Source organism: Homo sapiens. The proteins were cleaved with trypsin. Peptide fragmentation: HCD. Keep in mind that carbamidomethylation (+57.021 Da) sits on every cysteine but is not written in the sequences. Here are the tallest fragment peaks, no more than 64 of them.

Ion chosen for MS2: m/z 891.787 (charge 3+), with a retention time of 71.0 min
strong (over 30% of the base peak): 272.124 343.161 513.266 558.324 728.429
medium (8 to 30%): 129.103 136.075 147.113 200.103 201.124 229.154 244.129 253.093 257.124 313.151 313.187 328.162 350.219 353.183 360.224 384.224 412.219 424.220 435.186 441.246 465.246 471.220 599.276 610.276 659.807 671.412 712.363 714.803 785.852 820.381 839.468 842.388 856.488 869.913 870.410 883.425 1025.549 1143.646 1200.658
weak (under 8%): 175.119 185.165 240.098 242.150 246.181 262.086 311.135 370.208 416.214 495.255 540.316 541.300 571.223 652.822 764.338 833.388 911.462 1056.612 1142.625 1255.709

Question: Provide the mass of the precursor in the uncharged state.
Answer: With 1.00728 as the proton mass, (m/z − 1.00728) × 3 = 2672.339 Da.

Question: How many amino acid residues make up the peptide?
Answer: Peptide length = 25 residues.

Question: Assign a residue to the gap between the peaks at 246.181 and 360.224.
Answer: That is a gap of 114.043, so it matches asparagine (N) (residue mass 114.043).

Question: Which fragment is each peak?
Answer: 147.113 y1 +K, 246.181 y2 +V, 360.224 y3 +N, 558.324 y5 +PT, 671.412 y6 +L, 728.429 y7 +G, 856.488 y8 +Q, 1056.612 y10 +SI, 1143.646 y11 +S, 1200.658 y12 +G, 272.124 b2 +(carb)-DI, 343.161 b3 +A, 471.220 b4 +Q, 599.276 b5 +Q, 712.363 b6 +L, 911.462 b8 +QA, 129.103 y1-18, 229.154 y2-17, 540.316 y5-18, 541.300 y5-17, 839.468 y8-17, 244.129 a2, 200.103 int AQ, 201.124 int SL, 242.150 int QL, 257.124 int QQ, 262.086 int TC, 313.151 int PTN, 313.187 int IAQ, 328.162 int AQQ, 370.208 int QQL, 412.219 int PTNV, 416.214 int SSIQ, 441.246 int IAQQ

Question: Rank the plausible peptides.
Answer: (carb)-DIAQQLQATCTSLGSSIQGLPTNVK, 99%

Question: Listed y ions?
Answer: y1, y2, y3, y5, y6, y7, y8, y10, y11 and y12.